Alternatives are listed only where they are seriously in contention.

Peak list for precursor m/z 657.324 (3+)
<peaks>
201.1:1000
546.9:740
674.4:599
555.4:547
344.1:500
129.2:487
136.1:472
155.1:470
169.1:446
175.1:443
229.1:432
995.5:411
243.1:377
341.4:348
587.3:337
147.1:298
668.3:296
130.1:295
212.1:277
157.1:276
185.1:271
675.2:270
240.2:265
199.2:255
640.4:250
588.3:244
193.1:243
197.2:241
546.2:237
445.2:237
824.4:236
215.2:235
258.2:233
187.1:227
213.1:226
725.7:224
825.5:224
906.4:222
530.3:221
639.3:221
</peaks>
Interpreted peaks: -
Peptide matches: unknown
Observed mass: 1968.950 Da

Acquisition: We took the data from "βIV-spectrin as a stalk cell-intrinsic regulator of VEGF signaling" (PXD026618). The biological source of the sample is Mus musculus. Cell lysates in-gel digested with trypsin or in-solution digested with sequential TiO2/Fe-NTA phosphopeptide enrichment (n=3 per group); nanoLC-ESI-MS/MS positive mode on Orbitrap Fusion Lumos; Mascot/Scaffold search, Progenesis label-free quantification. Experimental condition: material: endothelial cells. Instrument: Orbitrap Fusion Lumos. Fragment m/z values are accurate only to about 0.5.